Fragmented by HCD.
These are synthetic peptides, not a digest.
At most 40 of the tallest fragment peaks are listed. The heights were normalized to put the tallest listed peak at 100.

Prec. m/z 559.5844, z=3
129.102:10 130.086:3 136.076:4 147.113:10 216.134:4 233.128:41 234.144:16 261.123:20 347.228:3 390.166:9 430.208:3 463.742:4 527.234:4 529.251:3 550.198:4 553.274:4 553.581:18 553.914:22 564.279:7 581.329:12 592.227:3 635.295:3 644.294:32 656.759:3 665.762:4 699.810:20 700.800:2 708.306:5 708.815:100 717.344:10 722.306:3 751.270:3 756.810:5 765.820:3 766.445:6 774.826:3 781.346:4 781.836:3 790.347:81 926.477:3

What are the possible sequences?
PYEC(cam)SNC(cam)GKSFISK - 99%

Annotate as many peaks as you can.
* 129.102 = y1-18
* 130.086 = y1-17
* 136.076 = imm. Y
* 147.113 = y1
* 216.134 = y2-18
* 233.128 = a2
* 234.144 = y2
* 261.123 = b2
* 347.228 = y3
* 390.166 = b3
* 463.742 = y8^2
* 527.234 = y13^3
* 550.198 = b4
* 553.581 = prec-18^3
* 553.914 = prec-17^3
* 564.279 = y10^2
* 581.329 = y5
* 592.227 = b10^2
* 635.295 = y11-18^2
* 644.294 = y11^2
* 656.759 = b11-18^2
* 665.762 = b11^2
* 699.810 = y12-18^2
* 708.815 = y12^2
* 722.306 = b12^2
* 751.270 = b6
* 756.810 = b13-18^2
* 765.820 = b13^2
* 766.445 = y7
* 781.346 = y13-18^2
* 781.836 = y13-17^2
* 790.347 = y13^2
* 926.477 = y8